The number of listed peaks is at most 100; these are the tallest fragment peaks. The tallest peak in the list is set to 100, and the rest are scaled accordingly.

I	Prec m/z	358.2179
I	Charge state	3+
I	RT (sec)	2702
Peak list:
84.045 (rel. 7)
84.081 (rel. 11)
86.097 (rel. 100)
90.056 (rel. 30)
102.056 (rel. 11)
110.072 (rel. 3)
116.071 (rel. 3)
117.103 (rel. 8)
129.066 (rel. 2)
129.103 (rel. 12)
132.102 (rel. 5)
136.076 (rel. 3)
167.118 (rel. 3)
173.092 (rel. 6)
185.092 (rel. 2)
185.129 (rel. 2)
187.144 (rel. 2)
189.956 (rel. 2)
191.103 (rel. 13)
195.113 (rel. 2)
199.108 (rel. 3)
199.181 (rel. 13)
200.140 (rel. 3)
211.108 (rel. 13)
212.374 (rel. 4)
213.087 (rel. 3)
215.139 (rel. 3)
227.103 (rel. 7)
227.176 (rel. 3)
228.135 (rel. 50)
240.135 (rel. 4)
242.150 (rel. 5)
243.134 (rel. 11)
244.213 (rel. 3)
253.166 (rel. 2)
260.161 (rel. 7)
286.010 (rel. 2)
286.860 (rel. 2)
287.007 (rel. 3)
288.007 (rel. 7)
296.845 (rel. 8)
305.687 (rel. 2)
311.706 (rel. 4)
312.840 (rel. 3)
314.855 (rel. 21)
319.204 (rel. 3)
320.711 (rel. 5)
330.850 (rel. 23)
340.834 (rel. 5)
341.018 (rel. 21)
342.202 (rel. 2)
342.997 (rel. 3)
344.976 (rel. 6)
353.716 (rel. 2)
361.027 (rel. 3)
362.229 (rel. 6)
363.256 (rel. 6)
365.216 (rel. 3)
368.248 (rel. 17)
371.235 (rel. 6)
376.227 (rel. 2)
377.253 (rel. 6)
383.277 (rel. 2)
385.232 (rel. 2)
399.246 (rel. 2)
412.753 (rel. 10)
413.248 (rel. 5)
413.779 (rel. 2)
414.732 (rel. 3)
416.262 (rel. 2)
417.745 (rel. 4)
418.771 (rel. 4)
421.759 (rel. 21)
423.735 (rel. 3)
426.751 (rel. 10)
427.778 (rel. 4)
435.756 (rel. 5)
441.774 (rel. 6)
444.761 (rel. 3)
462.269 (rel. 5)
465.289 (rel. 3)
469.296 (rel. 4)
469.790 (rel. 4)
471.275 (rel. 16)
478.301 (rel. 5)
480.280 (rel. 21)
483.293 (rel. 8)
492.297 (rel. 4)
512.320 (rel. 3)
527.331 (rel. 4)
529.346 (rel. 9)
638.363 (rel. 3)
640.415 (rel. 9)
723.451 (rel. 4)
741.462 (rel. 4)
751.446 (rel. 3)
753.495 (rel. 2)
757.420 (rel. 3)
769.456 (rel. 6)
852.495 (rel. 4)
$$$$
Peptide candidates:
  LLREKLETA, 0.98
Precursor error: +2.8 ppm; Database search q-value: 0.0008; Protein match: Kinesin-like protein KIF1A (KIF1A, Q12756); Residues: 1396-1404; Taxon: Homo sapiens; Observed mass: 1071.632 Da
What each peak is: [(84.045, "E-18 immonium"), (84.081, "K-17 immonium"), (86.097, "L/I immonium"), (90.056, "y1"), (102.056, "E immonium"), (173.092, "y2-18"), (191.103, "y2"), (199.181, "a2"), (227.176, "b2"), (311.706, "b5-18^2"), (320.711, "b5^2"), (368.248, "b6-18^2"), (377.253, "b6^2"), (383.277, "b3"), (414.732, "y7-18^2"), (423.735, "y7^2"), (441.774, "b7^2"), (471.275, "y8-18^2"), (480.280, "y8^2"), (483.293, "b8-18^2"), (492.297, "b8^2"), (512.320, "b4"), (527.331, "internal LREK"), (640.415, "b5"), (753.495, "b6")]

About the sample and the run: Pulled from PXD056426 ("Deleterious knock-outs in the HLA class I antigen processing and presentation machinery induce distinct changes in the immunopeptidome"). In terms of species, the sample is from Homo sapiens. Undigested sample; no protease applied. MS/MS on Q Exactive HF, fragmentation by HCD.